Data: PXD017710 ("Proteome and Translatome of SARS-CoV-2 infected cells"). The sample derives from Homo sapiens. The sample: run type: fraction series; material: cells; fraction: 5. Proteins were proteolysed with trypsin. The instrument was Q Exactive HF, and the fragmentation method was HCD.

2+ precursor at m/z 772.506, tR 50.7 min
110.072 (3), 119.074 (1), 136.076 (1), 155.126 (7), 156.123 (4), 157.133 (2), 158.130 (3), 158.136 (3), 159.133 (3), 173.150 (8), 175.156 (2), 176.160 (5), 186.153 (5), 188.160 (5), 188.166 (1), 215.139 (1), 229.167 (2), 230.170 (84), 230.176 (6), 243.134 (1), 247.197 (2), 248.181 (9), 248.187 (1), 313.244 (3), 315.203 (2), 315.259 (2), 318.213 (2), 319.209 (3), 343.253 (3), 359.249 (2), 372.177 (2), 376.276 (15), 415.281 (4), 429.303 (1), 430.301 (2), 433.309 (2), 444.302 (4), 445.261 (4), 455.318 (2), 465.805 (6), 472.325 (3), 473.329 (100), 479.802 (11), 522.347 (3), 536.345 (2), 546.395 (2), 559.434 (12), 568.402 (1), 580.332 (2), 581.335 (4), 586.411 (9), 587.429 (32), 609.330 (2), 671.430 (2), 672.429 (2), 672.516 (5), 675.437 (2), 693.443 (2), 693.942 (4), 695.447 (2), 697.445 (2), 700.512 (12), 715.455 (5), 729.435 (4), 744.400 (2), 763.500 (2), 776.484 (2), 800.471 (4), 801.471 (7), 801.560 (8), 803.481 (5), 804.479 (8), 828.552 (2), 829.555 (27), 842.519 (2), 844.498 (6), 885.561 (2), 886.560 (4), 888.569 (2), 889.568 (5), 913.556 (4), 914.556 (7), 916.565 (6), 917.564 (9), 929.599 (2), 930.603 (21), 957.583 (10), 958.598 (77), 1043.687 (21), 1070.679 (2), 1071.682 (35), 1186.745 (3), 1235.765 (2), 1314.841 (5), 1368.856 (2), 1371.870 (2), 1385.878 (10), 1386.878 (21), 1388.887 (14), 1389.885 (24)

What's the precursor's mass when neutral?
Using (m/z − 1.00728) × 2, the mass is 1542.997 Da.

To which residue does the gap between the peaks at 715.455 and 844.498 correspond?
The separation is 129.043, consistent with glutamate (E) at residue mass 129.043.

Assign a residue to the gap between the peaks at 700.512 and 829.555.
Measured gap 129.043 versus residue mass 129.043: a match to glutamate (E).

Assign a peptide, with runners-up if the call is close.
(tmt)-K(tmt)LEEIPK(tmt) (almost certain, 99%)

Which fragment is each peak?
internal LE-CO = 215.14, tag ion = 230.17, internal LE = 243.13, y1-NH3+ = 359.25, internal LEE = 372.18, y1+ = 376.28, y2-H2O+ = 455.32, y2+ = 473.33, b4++ = 479.80, b5++ = 536.35, a1+ = 559.43, y3-H2O+ = 568.40, y3+ = 586.41, b1+ = 587.43, a2+ = 672.52, y4-H2O+ = 697.45, b2+ = 700.51, y4+ = 715.46, parent-H2O++ = 763.50, a3+ = 801.56, b3+ = 829.56, y5+ = 844.50, a4+ = 930.60, y6+ = 957.58, b4+ = 958.60, a5+ = 1043.69, b5+ = 1071.68

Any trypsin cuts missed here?
1; cleavage was missed after K1.

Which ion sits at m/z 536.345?
The peak at m/z 536.345 is the ion b5++, which here means the first 5 residues (KLEEI), charge 2+.

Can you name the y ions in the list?
y1, y2, y3, y4, y5 and y6.

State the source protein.
26S proteasome non-ATPase regulatory subunit 12 (PSMD12, O00232), residues 295 to 301.